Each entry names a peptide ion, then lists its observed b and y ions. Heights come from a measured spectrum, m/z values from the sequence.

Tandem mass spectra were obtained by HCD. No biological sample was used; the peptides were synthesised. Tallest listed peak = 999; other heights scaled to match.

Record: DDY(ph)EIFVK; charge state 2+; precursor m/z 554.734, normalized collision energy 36
(147.113,999) (y1)
(231.061,210) (b2)
(246.181,659) (y2)
(393.250,899) (y3)
(474.091,420) (b3)
(497.220,10) (y7²⁺)
(506.334,300) (y4)
(603.133,430) (b4)
(635.376,220) (y5)
(716.217,70) (b5)
(878.406,220) (y6)
(993.433,30) (y7)

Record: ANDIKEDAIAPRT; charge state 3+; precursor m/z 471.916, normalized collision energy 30
(120.066,100) (y1)
(186.087,130) (b2)
(187.113,100) (y3²⁺)
(222.632,50) (y4²⁺)
(276.167,30) (y2)
(279.174,30) (y5²⁺)
(301.114,140) (b3)
(373.219,789) (y3)
(414.198,20) (b4)
(444.257,999) (y4)
(500.775,190) (y9²⁺)
(557.341,340) (y5)
(614.830,160) (y11²⁺)
(628.378,120) (y6)
(671.336,20) (b6)
(671.852,160) (y12²⁺)
(743.405,120) (y7)
(786.363,100) (b7)
(857.400,260) (b8)
(872.447,160) (y8)
(970.484,30) (b9)
(1000.542,40) (y9)

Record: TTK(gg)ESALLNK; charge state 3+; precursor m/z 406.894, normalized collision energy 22
(131.081,40) (y2²⁺)
(147.113,120) (y1)
(203.103,230) (b2)
(244.166,270) (y4²⁺)
(261.156,330) (y2)
(279.684,60) (y5²⁺)
(287.645,100) (b4²⁺)
(323.200,50) (y6²⁺)
(331.161,70) (b5²⁺)
(366.680,90) (b6²⁺)
(374.240,969) (y3)
(423.222,40) (b7²⁺)
(445.241,30) (b3)
(487.324,999) (y4)
(508.790,599) (y8²⁺)
(558.361,420) (y5)
(559.314,170) (y9²⁺)
(574.283,80) (b4)
(645.393,320) (y6)
(661.315,60) (b5)
(732.352,290) (b6)
(774.436,130) (y7)
(845.436,80) (b7)

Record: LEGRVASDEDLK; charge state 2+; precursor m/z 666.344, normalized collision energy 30
(147.113,330) (y1)
(243.134,50) (b2)
(260.197,649) (y2)
(375.224,60) (y3)
(456.257,30) (b4)
(479.235,10) (b9²⁺)
(504.266,150) (y4)
(536.749,120) (b10²⁺)
(545.280,350) (y10²⁺)
(555.325,10) (b5)
(609.802,30) (y11²⁺)
(626.362,40) (b6)
(706.325,30) (y6)
(713.394,20) (b7)
(777.362,30) (y7)
(828.421,250) (b8)
(876.431,30) (y8)
(957.464,70) (b9)
(1072.491,999) (b10)
(1089.553,20) (y10)
(1185.575,220) (b11)

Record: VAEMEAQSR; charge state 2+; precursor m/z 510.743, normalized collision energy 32
(171.113,729) (b2)
(175.119,120) (y1)
(262.151,150) (y2)
(300.155,310) (b3)
(361.169,60) (y6²⁺)
(390.210,150) (y3)
(461.247,490) (y4)
(590.289,709) (y5)
(721.330,889) (y6)
(850.372,999) (y7)
(921.409,569) (y8)

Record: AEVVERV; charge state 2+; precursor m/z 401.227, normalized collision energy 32
(118.086,10) (y1)
(201.087,480) (b2)
(251.653,30) (y4²⁺)
(274.187,120) (y2)
(300.155,30) (b3)
(403.230,460) (y3)
(502.298,999) (y4)
(601.367,899) (y5)
(730.409,80) (y6)

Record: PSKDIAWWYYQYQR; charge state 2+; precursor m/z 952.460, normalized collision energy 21
(612.335,500) (b6)
(798.414,999) (b7)
(920.426,500) (y6)
(984.494,500) (b8)
(1106.505,999) (y7)
(1292.585,500) (y8)

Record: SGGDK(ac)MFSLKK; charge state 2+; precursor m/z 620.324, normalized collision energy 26
(145.061,140) (b2)
(147.113,350) (y1)
(202.082,100) (b3)
(275.208,270) (y2)
(317.109,220) (b4)
(388.292,120) (y3)
(462.273,270) (y7²⁺)
(475.324,340) (y4)
(487.215,180) (b5)
(519.786,210) (y8²⁺)
(548.297,999) (y9²⁺)
(576.808,719) (y10²⁺)
(618.255,150) (b6)
(622.392,480) (y5)
(753.433,519) (y6)
(765.324,120) (b7)
(852.356,50) (b8)
(923.538,330) (y7)
(965.440,80) (b9)
(1038.565,80) (y8)
(1093.535,70) (b10)
(1095.587,120) (y9)
(1152.608,20) (y10)